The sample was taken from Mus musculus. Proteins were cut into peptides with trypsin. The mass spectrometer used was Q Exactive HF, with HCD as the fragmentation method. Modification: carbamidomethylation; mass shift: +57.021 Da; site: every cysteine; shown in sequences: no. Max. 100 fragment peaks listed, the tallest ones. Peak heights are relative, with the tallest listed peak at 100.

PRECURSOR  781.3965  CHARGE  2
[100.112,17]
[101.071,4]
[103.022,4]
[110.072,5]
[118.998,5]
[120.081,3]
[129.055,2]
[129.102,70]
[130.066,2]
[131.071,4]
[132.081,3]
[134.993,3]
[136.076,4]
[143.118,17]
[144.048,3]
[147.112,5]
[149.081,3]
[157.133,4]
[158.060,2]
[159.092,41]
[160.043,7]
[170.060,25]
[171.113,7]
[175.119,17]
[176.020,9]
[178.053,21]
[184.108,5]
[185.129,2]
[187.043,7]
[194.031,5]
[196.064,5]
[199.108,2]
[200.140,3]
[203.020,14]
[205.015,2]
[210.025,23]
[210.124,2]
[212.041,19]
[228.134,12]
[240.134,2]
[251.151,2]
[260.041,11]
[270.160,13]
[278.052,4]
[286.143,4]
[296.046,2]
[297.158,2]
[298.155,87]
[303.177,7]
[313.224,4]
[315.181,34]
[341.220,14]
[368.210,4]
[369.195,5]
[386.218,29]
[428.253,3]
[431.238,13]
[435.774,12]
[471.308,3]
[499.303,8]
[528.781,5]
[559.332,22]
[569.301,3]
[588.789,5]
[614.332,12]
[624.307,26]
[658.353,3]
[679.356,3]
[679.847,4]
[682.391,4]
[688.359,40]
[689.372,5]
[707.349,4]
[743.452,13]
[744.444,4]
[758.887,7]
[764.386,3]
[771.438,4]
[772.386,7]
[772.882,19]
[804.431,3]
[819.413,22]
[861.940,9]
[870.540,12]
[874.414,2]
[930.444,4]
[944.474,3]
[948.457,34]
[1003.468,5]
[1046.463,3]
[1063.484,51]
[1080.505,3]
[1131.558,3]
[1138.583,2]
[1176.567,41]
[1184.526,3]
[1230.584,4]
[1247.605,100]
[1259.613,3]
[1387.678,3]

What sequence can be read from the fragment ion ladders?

Precursor: m/z 781.3965; charge: 2+; neutral mass: 1560.778 Da.

y ions in order from the C-terminus, measured from water plus a proton (19.018):
y1 175.119: +156.101 = R
y2 303.177: +128.058 = Q
y3 431.238: +128.061 = Q
y4 559.332: +128.094 = K
y6 819.413: +260.081 = maybe E + M; order not shown
y7 948.457: +129.044 = E
y8 1063.484: +115.027 = D
y9 1176.567: +113.083 = L/I
y10 1247.605: +71.038 = A
What is left from the last y ion to MH+: 314.18 = maybe K + W; order not shown

b ions read from the N-terminal end; the starting point is a proton (1.007):
b2 315.181: +314.174 = maybe K + W; order not shown
b3 386.218: +71.037 = A
b4 499.303: +113.085 = L/I
b5 614.332: +115.029 = D
b7 874.414: +260.082 = maybe E + M; order not shown
b8 1003.468: +129.054 = E
b9 1131.558: +128.090 = K
b10 1259.613: +128.055 = Q
b11 1387.678: +128.065 = Q
Final b -> MH+ less water: 156.10 = R

Across the two ladders, b 874.414 to the complement of y 819.413: 131.03 = M

From these steps alone: [gap 314.174]ALDEMEKQQR. Leu and Ile weigh the same, so both are written L.

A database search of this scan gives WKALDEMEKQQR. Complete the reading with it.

314.174 Da is WK, whose residues add up to 314.174.
Whole peptide: calculated 1560.772 Da, measured 1560.778.

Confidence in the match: 99%
What each peak is:
- 1247.605: y10
- 298.155: b2-NH3
- 1063.484: y8
- 1176.567: y9
- 159.092: imm(W)
- 688.359: y11²⁺
- 315.181: b2
- 948.457: y7
- 386.218: b3
- 624.307: y10²⁺
- 819.413: y6
- 559.332: y4
- 772.882: prec-NH3²⁺
- 175.119: y1
- 431.238: y3
- 614.332: b5
- 499.303: b4
- 772.386: prec-H2O²⁺
- 303.177: y2
- 1003.468: b8
- 369.195: b3-NH3
- 588.789: y9²⁺
- 368.210: b3-H2O
- 157.133: AL-CO internal
- 1230.584: y10-NH3
- 101.071: imm(Q)
- 930.444: y7-H2O
- 679.847: y11-NH3²⁺
- 313.224: KAL internal
- 471.308: a4
- 1387.678: b11
- 1131.558: b9
- 428.253: KALD internal
- 1259.613: b10
- 200.140: KA internal
- 1046.463: y8-NH3
- 679.356: y11-H2O²⁺
- 185.129: AL internal
- 874.414: b7